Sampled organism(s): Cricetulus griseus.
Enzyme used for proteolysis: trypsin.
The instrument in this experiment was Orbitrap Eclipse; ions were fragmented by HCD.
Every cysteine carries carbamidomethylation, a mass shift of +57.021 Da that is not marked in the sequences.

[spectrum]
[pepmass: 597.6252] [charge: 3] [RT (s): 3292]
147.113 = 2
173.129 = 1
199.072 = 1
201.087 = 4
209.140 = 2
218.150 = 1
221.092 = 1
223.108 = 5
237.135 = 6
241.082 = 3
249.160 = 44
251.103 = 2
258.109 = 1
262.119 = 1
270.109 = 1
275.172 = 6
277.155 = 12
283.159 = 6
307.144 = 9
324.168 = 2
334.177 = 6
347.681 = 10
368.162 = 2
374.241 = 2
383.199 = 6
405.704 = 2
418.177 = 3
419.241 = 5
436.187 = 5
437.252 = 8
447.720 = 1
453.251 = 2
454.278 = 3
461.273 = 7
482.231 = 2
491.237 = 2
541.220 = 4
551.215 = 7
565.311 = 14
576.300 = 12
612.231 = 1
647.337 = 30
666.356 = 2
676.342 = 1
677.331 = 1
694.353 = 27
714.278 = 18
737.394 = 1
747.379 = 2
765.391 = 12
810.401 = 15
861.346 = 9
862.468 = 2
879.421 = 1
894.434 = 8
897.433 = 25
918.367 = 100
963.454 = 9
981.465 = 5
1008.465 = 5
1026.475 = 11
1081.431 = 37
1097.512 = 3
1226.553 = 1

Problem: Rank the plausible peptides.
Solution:
1. HVSIQEAESYADSVGAK | 0.99

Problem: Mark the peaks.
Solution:
- 147.11: y1
- 201.09: int. EA
- 209.14: a2
- 218.15: y2
- 223.11: int. SY-CO
- 237.14: b2
- 251.10: int. SY
- 258.11: int. QE
- 275.17: y3
- 283.16: b5 2+
- 324.17: b3
- 347.68: b6 2+
- 374.24: y4
- 383.20: b7 2+
- 405.70: y8 2+
- 419.24: b4-H2O
- 437.25: b4
- 447.72: b8 2+
- 461.27: y5
- 482.23: b9-H2O 2+
- 491.24: b9 2+
- 565.31: b5
- 576.30: y6
- 647.34: y7
- 666.36: a6
- 676.34: b6-H2O
- 677.33: b6-NH3
- 694.35: b6
- 737.39: a7
- 747.38: b7-H2O
- 765.39: b7
- 810.40: y8
- 879.42: y9-H2O
- 894.43: b8
- 897.43: y9
- 963.45: b9-H2O
- 981.47: b9
- 1008.47: y10-H2O
- 1026.48: y10
- 1097.51: y11
- 1226.55: y12
Probably co-isolated: IYGFYDECK, 2+, precursor 597.76. Ions: b2 277.16, y2 307.14, b3 334.18, y3 436.19, y4 551.22, y5 714.28, y6 861.35, y7 918.37, y8 1081.43